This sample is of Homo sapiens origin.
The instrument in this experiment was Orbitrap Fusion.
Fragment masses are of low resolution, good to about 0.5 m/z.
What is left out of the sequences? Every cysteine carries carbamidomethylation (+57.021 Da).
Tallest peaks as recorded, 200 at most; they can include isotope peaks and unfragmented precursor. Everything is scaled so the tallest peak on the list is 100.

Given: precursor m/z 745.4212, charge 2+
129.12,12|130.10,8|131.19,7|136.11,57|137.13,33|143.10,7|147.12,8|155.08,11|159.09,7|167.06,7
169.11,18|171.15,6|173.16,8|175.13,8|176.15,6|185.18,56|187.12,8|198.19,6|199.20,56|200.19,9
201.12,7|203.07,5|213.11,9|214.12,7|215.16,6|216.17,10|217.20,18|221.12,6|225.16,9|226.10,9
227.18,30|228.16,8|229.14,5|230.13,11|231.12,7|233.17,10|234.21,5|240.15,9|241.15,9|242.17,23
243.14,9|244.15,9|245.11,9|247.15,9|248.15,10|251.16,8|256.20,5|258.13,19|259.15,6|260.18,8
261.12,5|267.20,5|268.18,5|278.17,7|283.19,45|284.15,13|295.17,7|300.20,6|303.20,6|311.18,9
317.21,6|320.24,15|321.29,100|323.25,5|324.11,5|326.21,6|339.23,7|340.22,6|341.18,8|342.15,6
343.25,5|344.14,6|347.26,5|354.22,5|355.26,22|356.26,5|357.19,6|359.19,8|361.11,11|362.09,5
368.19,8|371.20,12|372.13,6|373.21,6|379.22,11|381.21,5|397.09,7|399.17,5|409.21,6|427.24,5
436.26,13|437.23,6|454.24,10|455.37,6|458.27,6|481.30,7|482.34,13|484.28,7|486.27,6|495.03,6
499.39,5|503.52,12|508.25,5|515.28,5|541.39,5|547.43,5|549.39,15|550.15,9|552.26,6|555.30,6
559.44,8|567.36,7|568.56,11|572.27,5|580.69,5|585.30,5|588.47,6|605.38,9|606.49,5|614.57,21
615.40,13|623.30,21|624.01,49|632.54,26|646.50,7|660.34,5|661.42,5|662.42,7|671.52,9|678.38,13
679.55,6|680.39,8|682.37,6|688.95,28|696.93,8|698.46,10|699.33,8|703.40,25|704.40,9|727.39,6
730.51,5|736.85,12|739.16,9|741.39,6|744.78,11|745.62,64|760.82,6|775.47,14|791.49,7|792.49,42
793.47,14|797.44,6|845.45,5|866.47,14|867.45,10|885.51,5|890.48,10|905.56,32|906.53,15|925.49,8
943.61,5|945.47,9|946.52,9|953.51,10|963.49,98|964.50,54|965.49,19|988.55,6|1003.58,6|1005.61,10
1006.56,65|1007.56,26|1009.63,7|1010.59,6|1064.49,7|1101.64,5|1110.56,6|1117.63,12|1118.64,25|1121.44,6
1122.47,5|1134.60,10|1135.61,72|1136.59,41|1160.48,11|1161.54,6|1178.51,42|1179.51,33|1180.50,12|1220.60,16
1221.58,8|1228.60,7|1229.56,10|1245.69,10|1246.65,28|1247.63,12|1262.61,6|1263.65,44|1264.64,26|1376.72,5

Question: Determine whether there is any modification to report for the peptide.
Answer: Yes, a heavy SILAC label on K11 and a heavy SILAC label on R12.

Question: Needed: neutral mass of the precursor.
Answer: With 1.00728 as the proton mass, (m/z − 1.00728) × 2 = 1488.828 Da.

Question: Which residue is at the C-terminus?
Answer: Arginine (R).

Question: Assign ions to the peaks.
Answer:
185.18  y1
321.29  y2
436.26  y3
549.39  y4
678.38  y5
792.49  y6
905.56  y7
1006.56  y8
1135.61  y9
568.56  y9^2
1263.65  y10
632.54  y10^2
1376.72  y11
688.95  y11^2
227.18  b2
355.26  b3
484.28  b4
585.30  b5
698.46  b6
303.20  y2-H2O
661.42  y5-NH3
775.47  y6-NH3
988.55  y8-H2O
1117.63  y9-H2O
1118.64  y9-NH3
1245.69  y10-H2O
1246.65  y10-NH3
567.36  b5-H2O
680.39  b6-H2O
199.20  a2
356.26  b3 isotope
679.55  y5 isotope
793.47  y6 isotope
906.53  y7 isotope
1007.56  y8 isotope
1136.59  y9 isotope
1247.63  y10-NH3 isotope
1264.64  y10 isotope

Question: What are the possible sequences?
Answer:
- ILQETLNELDK[Label:13C(6)15N(2)]R[Label:13C(6)15N(4)]	confident

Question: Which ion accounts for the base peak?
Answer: The peak at m/z 321.29 is assigned to y2, which represents the last 2 residues (KR), charge 1+.

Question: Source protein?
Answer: Signal transducer and activator of transcription 2 (STAT2, P52630), residues 198 to 209.

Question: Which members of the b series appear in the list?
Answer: b2, b3, b4, b5 and b6.

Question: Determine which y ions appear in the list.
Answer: y1, y2, y3, y4, y5, y6, y7, y8, y9, y10 and y11.